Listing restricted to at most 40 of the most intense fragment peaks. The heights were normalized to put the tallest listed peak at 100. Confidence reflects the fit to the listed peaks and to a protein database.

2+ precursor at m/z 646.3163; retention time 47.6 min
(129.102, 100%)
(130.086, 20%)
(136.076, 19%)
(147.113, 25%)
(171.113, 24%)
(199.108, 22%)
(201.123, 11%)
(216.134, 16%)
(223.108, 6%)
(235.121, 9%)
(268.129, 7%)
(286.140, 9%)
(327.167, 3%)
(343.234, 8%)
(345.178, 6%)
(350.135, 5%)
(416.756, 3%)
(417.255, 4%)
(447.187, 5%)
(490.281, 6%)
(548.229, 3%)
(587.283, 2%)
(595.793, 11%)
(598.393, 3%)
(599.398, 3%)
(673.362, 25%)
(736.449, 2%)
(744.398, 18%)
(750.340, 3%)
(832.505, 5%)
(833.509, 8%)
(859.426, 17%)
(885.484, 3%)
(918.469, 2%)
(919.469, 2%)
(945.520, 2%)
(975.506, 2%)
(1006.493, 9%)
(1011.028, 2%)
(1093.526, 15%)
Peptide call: TPSFDAPNSLSR
Assignment confidence: near certain, 99%
Modifications: none
Elemental formula: C55H86N16O20
Monoisotopic mass: 1290.6204 Da
Bonds covered: 6 of 11
Protein match: Zinc finger protein 280B (Zfp280b, Q505F4)
Residues the ladder does not order: P7-R12
Annotation: 171.113 (a2), 199.108 (b2), 268.129 (b3-H2O), 286.140 (b3), 350.135 (internal-SFD), 447.187 (internal-PSFD), 587.283 (y11-NH3^2+), 595.793 (y11^2+), 673.362 (y6), 744.398 (y7), 859.426 (y8), 1006.493 (y9), 1093.526 (y10)

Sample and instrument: Organism(s): Mus musculus. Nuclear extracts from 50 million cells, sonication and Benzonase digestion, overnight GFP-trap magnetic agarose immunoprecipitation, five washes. Sample details: material: nuclear extract; extract: GFP-trap immunoprecipitate. The proteins were cleaved with trypsin. Which instrument and fragmentation? Q Exactive HF-X and HCD.